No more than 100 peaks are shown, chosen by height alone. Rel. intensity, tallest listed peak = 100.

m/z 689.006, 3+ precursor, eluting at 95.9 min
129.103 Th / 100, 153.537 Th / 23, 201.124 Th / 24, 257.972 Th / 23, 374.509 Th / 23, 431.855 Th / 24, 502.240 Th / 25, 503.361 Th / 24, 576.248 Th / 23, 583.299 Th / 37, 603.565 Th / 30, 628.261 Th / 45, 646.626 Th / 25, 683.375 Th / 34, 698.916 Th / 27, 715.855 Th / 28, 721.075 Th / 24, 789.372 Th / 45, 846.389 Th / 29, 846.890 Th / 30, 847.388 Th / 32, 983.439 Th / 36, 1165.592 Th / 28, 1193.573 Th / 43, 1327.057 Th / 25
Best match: [Acetyl]-SSM[Oxidation]HFVVHPLPGTEDQLI (toss-up)
Measured neutral mass: 2063.996 Da
Assigned peaks:
mz,ion
846.389,b7
983.439,b8
1193.573,b10
789.372,b14^2
715.855,b13-H2O^2
628.261,int. PGTEDQ
847.388,b7 M+1

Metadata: The biological material was derived from Trichoplusia ni. Protein cleavage by Asp-N. Instrument = Orbitrap Exploris 480; fragmentation = HCD.